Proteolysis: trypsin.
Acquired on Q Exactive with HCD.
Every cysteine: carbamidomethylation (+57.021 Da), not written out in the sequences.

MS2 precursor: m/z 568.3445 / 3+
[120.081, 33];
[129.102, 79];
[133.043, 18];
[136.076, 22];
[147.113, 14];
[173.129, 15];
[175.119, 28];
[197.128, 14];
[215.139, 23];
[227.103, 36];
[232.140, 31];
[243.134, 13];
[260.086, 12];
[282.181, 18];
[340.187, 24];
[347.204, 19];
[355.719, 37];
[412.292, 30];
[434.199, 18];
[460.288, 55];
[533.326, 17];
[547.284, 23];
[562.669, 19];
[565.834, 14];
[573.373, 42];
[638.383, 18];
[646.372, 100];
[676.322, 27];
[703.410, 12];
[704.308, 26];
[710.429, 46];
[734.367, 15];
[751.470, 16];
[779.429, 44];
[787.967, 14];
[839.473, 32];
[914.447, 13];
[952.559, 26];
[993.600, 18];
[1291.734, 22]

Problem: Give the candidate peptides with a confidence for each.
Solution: KGLLPEILEHLLTAR
How sure: 0.99

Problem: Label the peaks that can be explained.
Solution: 175.119: y1; 197.128: internal LT-H2O; 215.139: internal LT; 227.103: internal PE; 243.134: internal EI; 282.181: b3-NH3; 340.187: internal LPE; 347.204: y3; 355.719: y6^2; 412.292: b4; 460.288: y4; 533.326: y9^2; 562.669: precursor-NH3^3; 565.834: b10^2; 573.373: y5; 638.383: b6; 646.372: y11^2; 710.429: y6; 751.470: b7; 787.967: y14^2; 839.473: y7; 952.559: y8; 993.600: b9; 1291.734: y11

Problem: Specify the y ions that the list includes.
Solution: y1, y3, y4, y5, y6, y7, y8, y9, y11 and y14.